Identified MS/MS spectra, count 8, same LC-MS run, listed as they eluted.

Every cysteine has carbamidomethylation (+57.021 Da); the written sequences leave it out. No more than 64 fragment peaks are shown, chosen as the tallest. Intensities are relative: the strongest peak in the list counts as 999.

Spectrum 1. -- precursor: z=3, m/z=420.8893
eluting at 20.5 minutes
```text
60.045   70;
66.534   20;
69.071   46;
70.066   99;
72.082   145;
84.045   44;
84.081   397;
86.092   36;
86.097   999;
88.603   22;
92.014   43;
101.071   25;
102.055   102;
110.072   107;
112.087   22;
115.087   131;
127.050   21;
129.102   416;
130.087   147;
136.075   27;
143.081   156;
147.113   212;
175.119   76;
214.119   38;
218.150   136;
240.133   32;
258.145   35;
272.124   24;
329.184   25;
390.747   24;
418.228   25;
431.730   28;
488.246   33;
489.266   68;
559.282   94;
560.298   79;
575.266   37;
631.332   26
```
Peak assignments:
- y(1)+ +K, 147.113
- y(2)+ +A, 218.150
- y(4)+ +AE, 418.228
- y(5)+ +A, 489.266
- y(6)+ +A, 560.298
- b(6)+, 488.246
- b(7)+ +A, 559.282
- y(1)-H2O+, 129.102
- y(1)-NH3+, 130.087
- y(3)-H2O+, 329.184
- internal AAA, 214.119
- internal AAE, 272.124
- immonium S, 60.045
- immonium E-H2O, 84.045
- immonium K-NH3, 84.081
- immonium E, 102.055
Hits:
- KGGSSAAAAAAAEAK (prob. 0.99)
Precursor error: -0.7 ppm
Protein's organism: Phaeocystis antarctica
Neutral mass: 1259.646 Da
Residues whose order the peaks leave open: K1-A6, A12-E13

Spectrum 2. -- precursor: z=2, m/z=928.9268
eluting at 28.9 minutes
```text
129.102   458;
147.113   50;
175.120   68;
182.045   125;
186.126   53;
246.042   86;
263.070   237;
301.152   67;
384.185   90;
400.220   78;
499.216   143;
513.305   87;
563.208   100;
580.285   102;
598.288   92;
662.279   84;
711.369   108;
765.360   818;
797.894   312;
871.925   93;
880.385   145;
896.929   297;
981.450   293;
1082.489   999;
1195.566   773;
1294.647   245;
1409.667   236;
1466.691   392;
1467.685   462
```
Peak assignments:
- y(1)+ +R, 175.120
- y(5)+, 580.285
- y(7)+ +GQ, 765.360
- y(8)+ +D, 880.385
- y(9)+ +T, 981.450
- y(10)+ +T, 1082.489
- y(11)+ +I, 1195.566
- y(11)++, 598.288
- y(12)+ +V, 1294.647
- y(13)+ +D, 1409.667
- y(14)+ +G, 1466.691
- y(15)++ +K, 797.894
- b(2)+ +DM[Oxidation], 263.070
- b(5)+ +KGD, 563.208
- b(6)+ +V, 662.279
- b(4)-CH4SO+, 384.185
- b(5)-CH4SO+, 499.216
- b(7)-CH4SO+, 711.369
- precursor-CH4SO++, 896.929
- internal KGD, 301.152
- internal KGDV, 400.220
- y(14)+ isotope, 1467.685
Hits:
- DM[Oxidation]KGDVITTDGQAGNYR (prob. 0.99)
Precursor error: +1.1 ppm
Protein's organism: Phaeocystis antarctica
Neutral mass: 1855.839 Da
Residues whose order the peaks leave open: D1-M2, G11-Q12, A13-Y16

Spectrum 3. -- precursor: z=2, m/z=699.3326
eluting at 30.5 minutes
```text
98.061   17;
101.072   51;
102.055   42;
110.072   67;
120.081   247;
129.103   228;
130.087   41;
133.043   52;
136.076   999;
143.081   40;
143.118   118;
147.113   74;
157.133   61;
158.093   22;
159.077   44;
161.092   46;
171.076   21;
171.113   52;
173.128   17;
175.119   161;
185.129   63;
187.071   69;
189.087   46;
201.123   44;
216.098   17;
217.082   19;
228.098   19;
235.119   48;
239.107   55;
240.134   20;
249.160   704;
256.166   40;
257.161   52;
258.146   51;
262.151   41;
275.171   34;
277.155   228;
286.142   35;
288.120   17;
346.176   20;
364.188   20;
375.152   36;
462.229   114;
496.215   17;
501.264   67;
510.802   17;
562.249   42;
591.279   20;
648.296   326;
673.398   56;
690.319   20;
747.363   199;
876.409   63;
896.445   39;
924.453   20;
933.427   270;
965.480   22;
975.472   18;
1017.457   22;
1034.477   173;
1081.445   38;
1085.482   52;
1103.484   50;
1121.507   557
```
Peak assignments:
- y(1)+ +R, 175.119
- y(4)+ +ASE, 462.229
- y(5)+ +E, 591.279
- y(6)+ +G, 648.296
- y(7)+ +V, 747.363
- y(8)+ +E, 876.409
- y(9)+ +G, 933.427
- y(10)+ +T, 1034.477
- y(11)+ +S, 1121.507
- b(2)+ +YL, 277.155
- b(3)+ +S, 364.188
- y(1)-NH3+, 158.093
- y(10)-NH3+, 1017.457
- b(3)-H2O+, 346.176
- a(2)+, 249.160
- internal TG, 159.077
- internal ST-CO, 161.092
- internal ST-H2O, 171.076
- internal LS-CO, 173.128
- internal GE, 187.071
- internal ST, 189.087
- internal LS, 201.123
- internal SE, 217.082
- internal GEV, 286.142
- internal TGE, 288.120
- internal STGE, 375.152
- immonium E, 102.055
- immonium Y, 136.076
Hits:
- YLSTGEVGEASER (prob. 0.99)
Precursor error: +2.6 ppm
Protein's organism: Phaeocystis antarctica
Neutral mass: 1396.651 Da
Residues whose order the peaks leave open: Y1-L2, A10-E12

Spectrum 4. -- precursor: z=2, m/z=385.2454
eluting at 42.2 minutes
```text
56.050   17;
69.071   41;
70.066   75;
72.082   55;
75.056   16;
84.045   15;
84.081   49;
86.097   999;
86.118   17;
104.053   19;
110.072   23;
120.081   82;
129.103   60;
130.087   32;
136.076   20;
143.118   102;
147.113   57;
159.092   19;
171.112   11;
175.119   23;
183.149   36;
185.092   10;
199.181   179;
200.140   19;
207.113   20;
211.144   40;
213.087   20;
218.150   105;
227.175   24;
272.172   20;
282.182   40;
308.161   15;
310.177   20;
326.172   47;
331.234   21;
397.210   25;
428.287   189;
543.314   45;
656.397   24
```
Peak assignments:
- y(1)+ +K, 147.113
- y(2)+ +A, 218.150
- y(3)+ +L, 331.234
- y(4)+ +P, 428.287
- y(5)+ +D, 543.314
- y(6)+ +I, 656.397
- b(2)+ +II, 227.175
- y(1)-H2O+, 129.103
- y(1)-NH3+, 130.087
- y(2)-H2O+, 200.140
- a(2)+, 199.181
- internal PL-CO, 183.149
- internal DP-CO, 185.092
- internal PL, 211.144
- internal DP, 213.087
- internal PLA, 282.182
- internal IDP, 326.172
- internal DPLA, 397.210
- immonium P, 70.066
- immonium K-NH3, 84.081
- immonium L/I, 86.097
Hits:
- IIDPLAK (prob. 0.99)
Precursor error: +2.2 ppm
Protein's organism: Phaeocystis antarctica
Neutral mass: 768.476 Da
Residues whose order the peaks leave open: none

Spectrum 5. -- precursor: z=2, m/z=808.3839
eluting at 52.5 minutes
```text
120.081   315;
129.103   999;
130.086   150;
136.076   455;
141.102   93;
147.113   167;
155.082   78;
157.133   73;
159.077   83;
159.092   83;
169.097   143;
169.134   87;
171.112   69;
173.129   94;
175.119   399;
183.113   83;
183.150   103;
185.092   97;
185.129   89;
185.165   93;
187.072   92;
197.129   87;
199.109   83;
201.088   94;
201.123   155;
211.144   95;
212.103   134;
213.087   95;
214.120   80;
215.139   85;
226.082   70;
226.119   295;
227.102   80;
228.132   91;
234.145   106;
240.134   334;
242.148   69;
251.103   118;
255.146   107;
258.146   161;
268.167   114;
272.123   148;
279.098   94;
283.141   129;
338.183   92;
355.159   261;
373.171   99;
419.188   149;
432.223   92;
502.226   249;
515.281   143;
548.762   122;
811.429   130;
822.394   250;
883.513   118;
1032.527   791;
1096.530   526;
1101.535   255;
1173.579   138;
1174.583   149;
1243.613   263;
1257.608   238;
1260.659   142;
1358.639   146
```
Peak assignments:
- y(1)+ +R, 175.119
- y(2)+ +Y, 338.183
- y(8)+, 1096.530
- y(8)++, 548.762
- y(9)+ +F, 1243.613
- y(10)+ +D, 1358.639
- b(2)+ +EK, 258.146
- b(3)+ +D, 373.171
- y(6)-CH4SO+, 822.394
- y(8)-CH4SO+, 1032.527
- b(2)-H2O+, 240.134
- b(3)-H2O+, 355.159
- b(4)-H2O+, 502.226
- immonium F, 120.081
- immonium Y, 136.076
Hits:
- EKDFPLM[Oxidation]CQIYR (prob. 0.90)
Precursor error: -0.1 ppm
Protein's organism: Phaeocystis antarctica
Neutral mass: 1614.753 Da
Residues whose order the peaks leave open: E1-K2, P5-I10

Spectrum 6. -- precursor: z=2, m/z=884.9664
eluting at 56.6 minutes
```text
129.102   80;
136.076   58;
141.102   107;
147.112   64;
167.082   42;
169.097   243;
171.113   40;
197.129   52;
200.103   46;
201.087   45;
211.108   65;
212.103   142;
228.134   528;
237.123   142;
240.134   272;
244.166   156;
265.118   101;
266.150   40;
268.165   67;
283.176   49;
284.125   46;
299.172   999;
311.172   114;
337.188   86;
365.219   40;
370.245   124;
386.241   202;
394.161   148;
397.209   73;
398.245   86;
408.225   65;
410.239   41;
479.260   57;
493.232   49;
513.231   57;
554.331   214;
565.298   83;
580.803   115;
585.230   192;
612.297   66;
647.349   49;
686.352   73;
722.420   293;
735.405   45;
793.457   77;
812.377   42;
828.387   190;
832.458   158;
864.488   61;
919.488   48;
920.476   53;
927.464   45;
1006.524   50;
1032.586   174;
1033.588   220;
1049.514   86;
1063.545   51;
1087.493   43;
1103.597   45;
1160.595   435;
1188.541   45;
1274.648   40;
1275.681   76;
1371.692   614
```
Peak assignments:
- y(1)+ +K, 147.112
- y(6)+, 735.405
- y(7)+ +P, 832.458
- y(8)+ +S, 919.488
- y(9)+ +S, 1006.524
- y(10)+ +G, 1063.545
- y(11)+ +P, 1160.595
- y(11)++, 580.803
- y(12)+ +N, 1274.648
- y(13)+ +P, 1371.692
- y(13)++, 686.352
- b(2)+ +VQ, 228.134
- b(3)+ +A, 299.172
- b(4)+ +V, 398.245
- y(1)-H2O+, 129.102
- y(3)-H2O+, 370.245
- b(2)-NH3+, 211.108
- internal AV, 171.113
- internal VP, 197.129
- internal QA, 200.103
- internal PN, 212.103
- internal AVP, 268.165
- internal VPN, 311.172
- internal VPNP, 408.225
Hits:
- VQAVPNPGSSPEFAQLK (prob. 0.99)
Precursor error: +1.5 ppm
Protein's organism: Phaeocystis antarctica
Neutral mass: 1767.918 Da
Residues whose order the peaks leave open: V1-Q2, E12-L16

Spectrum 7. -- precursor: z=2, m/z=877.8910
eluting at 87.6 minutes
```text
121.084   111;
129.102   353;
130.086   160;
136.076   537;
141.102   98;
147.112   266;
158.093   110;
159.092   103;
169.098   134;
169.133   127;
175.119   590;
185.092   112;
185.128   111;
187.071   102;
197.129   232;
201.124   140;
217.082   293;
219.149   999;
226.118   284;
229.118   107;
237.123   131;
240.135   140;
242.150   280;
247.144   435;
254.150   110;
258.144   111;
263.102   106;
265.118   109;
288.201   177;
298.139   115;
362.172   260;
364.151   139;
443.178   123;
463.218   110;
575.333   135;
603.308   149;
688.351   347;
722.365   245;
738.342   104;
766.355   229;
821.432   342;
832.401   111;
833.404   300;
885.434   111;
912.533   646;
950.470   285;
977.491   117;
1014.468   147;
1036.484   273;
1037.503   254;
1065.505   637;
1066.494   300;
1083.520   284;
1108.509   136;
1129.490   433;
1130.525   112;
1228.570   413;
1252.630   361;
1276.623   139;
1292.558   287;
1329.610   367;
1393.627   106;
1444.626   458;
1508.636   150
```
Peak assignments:
- y(1)+ +R, 175.119
- y(2)+ +L, 288.201
- y(4)+ +TW, 575.333
- y(5)+ +M[Oxidation], 722.365
- y(6)+ +Y, 885.434
- y(7)+ +E, 1014.468
- y(8)+ +D, 1129.490
- y(9)+ +Y, 1292.558
- y(10)+ +T, 1393.627
- y(11)+ +D, 1508.636
- b(2)+ +VF, 247.144
- b(3)+ +D, 362.172
- b(4)+ +T, 463.218
- y(1)-NH3+, 158.093
- y(6)-CH4SO+, 821.432
- y(7)-CH4SO+, 950.470
- y(8)-CH4SO+, 1065.505
- y(9)-CH4SO+, 1228.570
- y(10)-CH4SO+, 1329.610
- a(2)+, 219.149
- internal FDT, 364.151
- immonium Y, 136.076
- immonium W, 159.092
Hits:
- VFDTYDEYM[Oxidation]TWLR (prob. 0.99)
Precursor error: +1.0 ppm
Protein's organism: Phaeocystis antarctica
Neutral mass: 1753.767 Da
Residues whose order the peaks leave open: V1-F2, T10-W11

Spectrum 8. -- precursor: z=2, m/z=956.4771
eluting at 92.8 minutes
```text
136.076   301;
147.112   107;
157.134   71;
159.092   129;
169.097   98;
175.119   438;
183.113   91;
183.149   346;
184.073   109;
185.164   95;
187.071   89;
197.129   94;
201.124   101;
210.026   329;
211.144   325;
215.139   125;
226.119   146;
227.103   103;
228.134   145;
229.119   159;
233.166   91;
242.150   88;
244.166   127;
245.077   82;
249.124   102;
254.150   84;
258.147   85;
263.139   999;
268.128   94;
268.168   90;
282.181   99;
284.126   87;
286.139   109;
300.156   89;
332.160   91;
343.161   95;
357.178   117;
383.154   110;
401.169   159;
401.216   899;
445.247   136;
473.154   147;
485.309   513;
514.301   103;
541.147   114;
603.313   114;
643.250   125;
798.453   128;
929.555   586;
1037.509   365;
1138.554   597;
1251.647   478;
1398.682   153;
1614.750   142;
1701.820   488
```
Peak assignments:
- y(1)+ +R, 175.119
- y(3)+ +PE, 401.216
- y(4)+ +I, 514.301
- y(8)+, 1037.509
- y(9)+ +T, 1138.554
- y(10)+ +L, 1251.647
- y(14)+, 1701.820
- b(2)+ +LP, 211.144
- b(12)+, 1398.682
- a(2)+, 183.149
- internal PST-H2O, 268.128
- internal PST, 286.139
- internal PSTD, 401.169
- immonium Y, 136.076
Hits:
- LPSTDFLTCSYLIPER (prob. 0.90)
Precursor error: -2.7 ppm
Protein's organism: Phaeocystis antarctica
Neutral mass: 1910.940 Da
Residues whose order the peaks leave open: L1-P2, S3-F6, C9-L12, P14-E15

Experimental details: Sample: Phaeocystis antarctica. The study examines how the Antarctic haptophyte Phaeocystis antarctica responds to a matrix of iron and vitamin B12 conditions, testing whether it requires B12. Cultures were analysed by label-free shotgun proteomics with proteogenomics, which detected a B12-independent methionine synthase fusion protein (MetE-fusion). The protease used was trypsin. The instrument was Q Exactive.